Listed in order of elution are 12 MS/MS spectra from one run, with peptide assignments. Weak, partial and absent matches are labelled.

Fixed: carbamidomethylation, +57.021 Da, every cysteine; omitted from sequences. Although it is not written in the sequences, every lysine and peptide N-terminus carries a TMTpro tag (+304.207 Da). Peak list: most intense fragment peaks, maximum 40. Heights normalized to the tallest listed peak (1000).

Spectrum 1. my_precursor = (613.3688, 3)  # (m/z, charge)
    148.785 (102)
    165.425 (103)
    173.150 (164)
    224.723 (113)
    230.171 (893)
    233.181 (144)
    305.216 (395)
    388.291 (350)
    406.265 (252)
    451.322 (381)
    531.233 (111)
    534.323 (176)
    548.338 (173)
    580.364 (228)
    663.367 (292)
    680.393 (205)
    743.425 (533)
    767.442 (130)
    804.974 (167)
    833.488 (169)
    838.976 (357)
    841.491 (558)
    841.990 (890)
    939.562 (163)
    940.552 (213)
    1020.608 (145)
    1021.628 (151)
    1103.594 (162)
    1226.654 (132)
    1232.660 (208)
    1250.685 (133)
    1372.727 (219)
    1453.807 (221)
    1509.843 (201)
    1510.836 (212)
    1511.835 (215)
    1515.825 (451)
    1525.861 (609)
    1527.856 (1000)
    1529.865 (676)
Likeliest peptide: TQEKYEK [0.99]
Ions assigned: whole tag at 305.216, b1 at 406.265, y1 at 451.322, b2 at 534.323, b4^2 at 548.338, y2 at 580.364, b3 at 663.367, y3 at 743.425

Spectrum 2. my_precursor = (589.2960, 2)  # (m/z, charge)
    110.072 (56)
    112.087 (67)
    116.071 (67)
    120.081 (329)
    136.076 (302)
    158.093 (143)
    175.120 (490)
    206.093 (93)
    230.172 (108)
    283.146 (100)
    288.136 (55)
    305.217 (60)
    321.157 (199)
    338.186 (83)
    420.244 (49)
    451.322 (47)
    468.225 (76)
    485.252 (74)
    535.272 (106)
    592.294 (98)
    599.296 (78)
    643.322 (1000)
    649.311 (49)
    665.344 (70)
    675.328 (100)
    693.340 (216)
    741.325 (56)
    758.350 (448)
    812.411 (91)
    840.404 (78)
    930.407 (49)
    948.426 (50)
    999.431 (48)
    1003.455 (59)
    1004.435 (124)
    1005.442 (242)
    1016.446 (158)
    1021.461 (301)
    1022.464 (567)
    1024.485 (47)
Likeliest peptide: DDGTFYR [0.99]
Ions assigned: imm(R-NH3) at 112.087, imm(F) at 120.081, imm(Y) at 136.076, y1-NH3 at 158.093, y1 at 175.120, whole tag at 305.217, y2-NH3 at 321.157, y2 at 338.186, b1 at 420.244, y3-NH3 at 468.225, y3 at 485.252, b2 at 535.272, b3 at 592.294, y5 at 643.322, a4 at 665.344, b4-H2O at 675.328, b4 at 693.340, y6-NH3 at 741.325, y6 at 758.350, a5 at 812.411, b5 at 840.404, b6 at 1003.455

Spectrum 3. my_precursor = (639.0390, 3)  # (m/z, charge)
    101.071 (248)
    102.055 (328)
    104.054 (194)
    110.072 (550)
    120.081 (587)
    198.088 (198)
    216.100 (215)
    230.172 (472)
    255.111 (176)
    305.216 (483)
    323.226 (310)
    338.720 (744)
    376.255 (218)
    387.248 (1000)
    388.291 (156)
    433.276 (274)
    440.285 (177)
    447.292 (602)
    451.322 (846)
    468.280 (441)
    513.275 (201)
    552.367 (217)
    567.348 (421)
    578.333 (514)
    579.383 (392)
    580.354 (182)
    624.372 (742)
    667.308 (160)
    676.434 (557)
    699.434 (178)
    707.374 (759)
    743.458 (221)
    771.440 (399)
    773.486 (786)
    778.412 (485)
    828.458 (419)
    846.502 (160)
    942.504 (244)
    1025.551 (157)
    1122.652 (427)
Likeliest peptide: YVGFGNTVPPQK [0.99]
Ions assigned: imm(Q) at 101.071, imm(F) at 120.081, int(NT-H2O) at 198.088, int(NT) at 216.100, whole tag at 305.216, y3^2 at 338.720, y4^2 at 387.248, a1 at 440.285, y1 at 451.322, b1 at 468.280, b2 at 567.348, y2 at 579.383, b3 at 624.372, y3 at 676.434, b4 at 771.440, y4 at 773.486, b5 at 828.458, b6 at 942.504, b7-H2O at 1025.551

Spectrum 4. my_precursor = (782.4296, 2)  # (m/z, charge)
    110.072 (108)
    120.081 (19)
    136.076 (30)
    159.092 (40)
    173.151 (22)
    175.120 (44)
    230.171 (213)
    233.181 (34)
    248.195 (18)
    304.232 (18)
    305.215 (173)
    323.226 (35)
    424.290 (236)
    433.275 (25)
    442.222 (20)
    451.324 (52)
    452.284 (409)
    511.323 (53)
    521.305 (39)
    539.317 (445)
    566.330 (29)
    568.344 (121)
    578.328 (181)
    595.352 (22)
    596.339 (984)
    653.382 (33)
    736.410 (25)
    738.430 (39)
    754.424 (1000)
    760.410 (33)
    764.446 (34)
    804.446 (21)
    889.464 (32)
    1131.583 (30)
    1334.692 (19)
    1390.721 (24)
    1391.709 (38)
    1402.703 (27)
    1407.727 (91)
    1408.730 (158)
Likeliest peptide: QIEETLSHFR [0.90]
Ions assigned: imm(H) at 110.072, imm(F) at 120.081, y1 at 175.120, whole tag at 305.215, b1 at 433.275, y3-NH3 at 442.222, y6 at 760.410, b4 at 804.446, y7 at 889.464, y9 at 1131.583

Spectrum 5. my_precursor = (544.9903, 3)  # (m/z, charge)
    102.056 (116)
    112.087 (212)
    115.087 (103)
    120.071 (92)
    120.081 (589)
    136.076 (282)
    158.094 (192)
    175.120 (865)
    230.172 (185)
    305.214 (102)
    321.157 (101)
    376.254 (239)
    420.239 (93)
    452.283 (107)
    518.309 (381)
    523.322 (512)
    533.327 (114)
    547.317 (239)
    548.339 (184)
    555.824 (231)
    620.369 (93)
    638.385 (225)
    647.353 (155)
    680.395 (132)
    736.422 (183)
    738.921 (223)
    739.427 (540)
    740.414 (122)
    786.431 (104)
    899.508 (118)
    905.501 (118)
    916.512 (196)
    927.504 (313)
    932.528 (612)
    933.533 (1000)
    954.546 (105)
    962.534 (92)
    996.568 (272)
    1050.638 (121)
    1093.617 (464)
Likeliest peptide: AFPPLREPVFR [0.99]
Ions assigned: imm(E) at 102.056, imm(R-NH3) at 112.087, imm(F) at 120.081, y1-NH3 at 158.094, y1 at 175.120, whole tag at 305.214, b1 at 376.254, y4 at 518.309, b2 at 523.322, y9-NH3^2 at 547.317, y9^2 at 555.824, b3 at 620.369, y5 at 647.353, y6-NH3 at 786.431, y7-NH3 at 899.508, y8-NH3 at 996.568, y9-NH3 at 1093.617

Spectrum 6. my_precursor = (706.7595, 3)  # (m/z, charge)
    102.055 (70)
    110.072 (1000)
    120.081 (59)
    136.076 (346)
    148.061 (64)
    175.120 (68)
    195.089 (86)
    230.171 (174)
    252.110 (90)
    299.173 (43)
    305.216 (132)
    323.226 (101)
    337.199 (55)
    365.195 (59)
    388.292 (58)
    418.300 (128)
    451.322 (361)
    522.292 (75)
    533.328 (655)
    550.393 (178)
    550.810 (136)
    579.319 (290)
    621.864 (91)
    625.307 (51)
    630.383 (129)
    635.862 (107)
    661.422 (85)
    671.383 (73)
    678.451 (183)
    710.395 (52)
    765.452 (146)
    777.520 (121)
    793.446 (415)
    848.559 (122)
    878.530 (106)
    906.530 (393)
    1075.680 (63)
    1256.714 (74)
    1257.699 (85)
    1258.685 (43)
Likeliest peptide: LDPYLHGGIAVQVK [0.99]
Ions assigned: imm(H) at 110.072, imm(Y) at 136.076, int(HG) at 195.089, int(HGG) at 252.110, int(AVQ) at 299.173, whole tag at 305.216, int(LHGG) at 365.195, b1 at 418.300, y1 at 451.322, b2 at 533.328, y2 at 550.393, b7^2 at 550.810, b8^2 at 579.319, b3 at 630.383, b9^2 at 635.862, y3-NH3 at 661.422, b10^2 at 671.383, y3 at 678.451, a4 at 765.452, y4 at 777.520, b4 at 793.446, y5 at 848.559, a5 at 878.530, b5 at 906.530, y8 at 1075.680

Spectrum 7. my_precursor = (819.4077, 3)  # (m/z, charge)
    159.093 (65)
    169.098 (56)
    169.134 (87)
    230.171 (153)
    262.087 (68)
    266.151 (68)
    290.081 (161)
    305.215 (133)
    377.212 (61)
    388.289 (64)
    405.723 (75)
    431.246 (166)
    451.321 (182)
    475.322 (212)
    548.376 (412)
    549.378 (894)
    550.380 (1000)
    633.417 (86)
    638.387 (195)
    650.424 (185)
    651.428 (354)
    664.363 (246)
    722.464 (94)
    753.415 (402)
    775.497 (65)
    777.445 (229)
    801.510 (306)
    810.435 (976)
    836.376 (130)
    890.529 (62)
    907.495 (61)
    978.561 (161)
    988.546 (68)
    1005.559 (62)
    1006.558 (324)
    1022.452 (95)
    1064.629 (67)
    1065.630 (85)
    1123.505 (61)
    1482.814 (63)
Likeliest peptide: SQSGILDGEAATWSATGEESR [0.90]
Ions assigned: imm(W) at 159.093, whole tag at 305.215, b4 at 664.363, b5 at 777.445, y8 at 836.376, b6 at 890.529, b7 at 1005.559, y9 at 1022.452, y10 at 1123.505

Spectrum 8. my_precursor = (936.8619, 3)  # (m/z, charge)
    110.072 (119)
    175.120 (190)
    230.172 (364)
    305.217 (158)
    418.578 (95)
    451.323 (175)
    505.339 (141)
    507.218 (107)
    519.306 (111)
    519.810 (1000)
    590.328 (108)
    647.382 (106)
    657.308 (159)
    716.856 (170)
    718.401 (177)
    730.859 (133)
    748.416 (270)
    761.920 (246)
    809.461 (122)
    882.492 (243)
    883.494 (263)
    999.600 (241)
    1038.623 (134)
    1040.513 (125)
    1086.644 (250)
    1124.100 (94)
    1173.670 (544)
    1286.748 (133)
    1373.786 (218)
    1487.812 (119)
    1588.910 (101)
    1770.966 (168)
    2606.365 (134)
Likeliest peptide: GKEDPWNSISSGALTGAVLAAR [0.90]
Ions assigned: y1 at 175.120, whole tag at 305.217, b4^2 at 519.810, b7^2 at 718.401, b8^2 at 761.920, b9-H2O^2 at 809.461, y11 at 999.600, b4 at 1038.623, y12 at 1086.644, y13 at 1173.670, y14 at 1286.748, y15 at 1373.786, y16 at 1487.812, y18 at 1770.966

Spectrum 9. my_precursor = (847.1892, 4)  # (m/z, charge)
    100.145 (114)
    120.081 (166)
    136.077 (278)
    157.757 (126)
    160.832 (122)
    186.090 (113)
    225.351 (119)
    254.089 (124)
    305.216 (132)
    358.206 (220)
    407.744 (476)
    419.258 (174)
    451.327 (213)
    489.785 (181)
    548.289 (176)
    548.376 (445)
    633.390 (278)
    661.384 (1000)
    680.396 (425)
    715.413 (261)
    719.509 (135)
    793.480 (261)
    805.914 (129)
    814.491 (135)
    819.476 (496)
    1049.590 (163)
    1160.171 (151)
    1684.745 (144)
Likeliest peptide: DLFLQGAYDTISQNFGTCQSLSSPK [0.60]
Ions assigned: imm(F) at 120.081, imm(Y) at 136.077, whole tag at 305.216, y1 at 451.327, y2 at 548.376, b3 at 680.396, b4 at 793.480, b7 at 1049.590

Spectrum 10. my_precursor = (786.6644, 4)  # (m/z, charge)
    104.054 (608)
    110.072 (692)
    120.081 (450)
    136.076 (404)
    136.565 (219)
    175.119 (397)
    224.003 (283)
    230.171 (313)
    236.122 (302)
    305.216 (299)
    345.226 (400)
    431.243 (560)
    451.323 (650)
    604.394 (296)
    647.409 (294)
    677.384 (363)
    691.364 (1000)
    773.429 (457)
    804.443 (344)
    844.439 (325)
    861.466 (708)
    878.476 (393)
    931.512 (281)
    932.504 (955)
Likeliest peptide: QEELGAMVDKEMAATSAAIEDAVR [0.90]
Ions assigned: imm(M) at 104.054, y1 at 175.119, whole tag at 305.216, y3 at 345.226, int(VDK) at 647.409, int(DKE) at 677.384, b3 at 691.364, y7 at 773.429, b4 at 804.443, y8 at 844.439, b5 at 861.466, b6 at 932.504

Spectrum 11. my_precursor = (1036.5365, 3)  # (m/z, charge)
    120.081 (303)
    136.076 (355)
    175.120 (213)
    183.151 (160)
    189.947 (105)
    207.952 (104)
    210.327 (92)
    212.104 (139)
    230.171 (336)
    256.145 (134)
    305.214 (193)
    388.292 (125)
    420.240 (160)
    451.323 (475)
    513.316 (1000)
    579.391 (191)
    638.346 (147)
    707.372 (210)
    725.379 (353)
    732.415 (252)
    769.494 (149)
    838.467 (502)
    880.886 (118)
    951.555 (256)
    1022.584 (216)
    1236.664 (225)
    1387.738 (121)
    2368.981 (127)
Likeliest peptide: DAFSLLAYSDPWNSPVGNQLDPIQR [0.90]
Ions assigned: imm(F) at 120.081, imm(Y) at 136.076, y1 at 175.120, whole tag at 305.214, b1 at 420.240, y4 at 513.316, b3 at 638.346, b4-H2O at 707.372, b4 at 725.379, b5 at 838.467, b6 at 951.555, b7 at 1022.584, y11 at 1236.664

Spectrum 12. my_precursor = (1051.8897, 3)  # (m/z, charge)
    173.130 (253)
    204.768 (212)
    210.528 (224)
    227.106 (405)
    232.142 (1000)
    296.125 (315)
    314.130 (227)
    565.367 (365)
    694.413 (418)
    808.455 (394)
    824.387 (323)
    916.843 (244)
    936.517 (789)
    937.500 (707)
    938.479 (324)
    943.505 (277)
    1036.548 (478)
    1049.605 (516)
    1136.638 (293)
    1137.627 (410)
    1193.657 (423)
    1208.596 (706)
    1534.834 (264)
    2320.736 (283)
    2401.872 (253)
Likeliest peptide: LFENQLSGPESIVNIGDVLFTGTADGR [0.90]
Ions assigned: int(PE) at 227.106, y2 at 232.142, b2 at 565.367, b3 at 694.413, b4 at 808.455, y8 at 824.387, b5 at 936.517, y10 at 1036.548, b6 at 1049.605, b7 at 1136.638, b8 at 1193.657, y12 at 1208.596

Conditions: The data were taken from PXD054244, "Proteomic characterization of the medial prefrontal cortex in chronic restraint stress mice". Species sampled: Mus musculus. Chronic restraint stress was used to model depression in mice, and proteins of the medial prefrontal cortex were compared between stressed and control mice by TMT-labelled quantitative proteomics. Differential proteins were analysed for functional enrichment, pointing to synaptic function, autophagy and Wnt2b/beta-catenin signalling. Sample details: material: medial prefrontal cortex. Enzymatic digestion was performed using trypsin. Measured on Orbitrap Fusion Lumos.